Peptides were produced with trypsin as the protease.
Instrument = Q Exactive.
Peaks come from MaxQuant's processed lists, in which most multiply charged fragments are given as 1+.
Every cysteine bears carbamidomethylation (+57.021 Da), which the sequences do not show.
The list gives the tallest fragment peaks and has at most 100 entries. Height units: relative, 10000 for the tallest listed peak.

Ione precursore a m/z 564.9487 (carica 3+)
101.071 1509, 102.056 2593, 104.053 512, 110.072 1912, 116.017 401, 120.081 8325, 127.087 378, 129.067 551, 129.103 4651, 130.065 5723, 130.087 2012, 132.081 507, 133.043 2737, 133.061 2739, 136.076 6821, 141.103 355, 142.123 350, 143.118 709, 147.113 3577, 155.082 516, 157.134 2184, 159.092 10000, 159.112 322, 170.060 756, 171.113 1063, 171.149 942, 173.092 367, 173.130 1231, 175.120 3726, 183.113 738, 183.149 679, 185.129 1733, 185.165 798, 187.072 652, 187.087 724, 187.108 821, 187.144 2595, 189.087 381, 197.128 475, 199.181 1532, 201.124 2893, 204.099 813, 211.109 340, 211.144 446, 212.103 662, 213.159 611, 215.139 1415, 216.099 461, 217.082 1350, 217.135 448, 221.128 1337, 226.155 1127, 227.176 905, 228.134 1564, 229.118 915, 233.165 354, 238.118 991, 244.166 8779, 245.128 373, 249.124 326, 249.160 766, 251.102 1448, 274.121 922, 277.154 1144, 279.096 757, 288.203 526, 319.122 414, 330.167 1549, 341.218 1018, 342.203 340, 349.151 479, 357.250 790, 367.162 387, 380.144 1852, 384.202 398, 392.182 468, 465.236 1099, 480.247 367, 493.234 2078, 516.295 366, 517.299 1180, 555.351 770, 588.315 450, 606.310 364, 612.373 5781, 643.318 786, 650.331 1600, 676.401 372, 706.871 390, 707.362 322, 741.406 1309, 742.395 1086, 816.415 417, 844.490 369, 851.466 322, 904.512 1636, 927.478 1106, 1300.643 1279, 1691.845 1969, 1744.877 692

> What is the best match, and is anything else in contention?
ITDYLCWEGPTIPK
Certainty: firm, 99%

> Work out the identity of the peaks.
102.056: E immonium, 129.103: y1-H2O, 130.087: y1-NH3, 133.043: C(cam) immonium, 136.076: Y immonium, 147.113: y1, 159.092: W immonium, 187.144: a2, 197.128: b2-H2O, 215.139: b2, 226.155: y2-H2O, 244.166: y2, 330.167: b3, 357.250: y3, 380.144: internal TDY, 392.182: internal DYL, 465.236: a4, 493.234: b4, 555.351: y5, 606.310: b5, 612.373: y6, 741.406: y7

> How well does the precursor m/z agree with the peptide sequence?
Calc. m/z 564.9482, error +0.8 ppm.

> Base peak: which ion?
That's W immonium at m/z 159.092, in other words the immonium ion of tryptophan.

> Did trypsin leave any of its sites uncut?
There are none.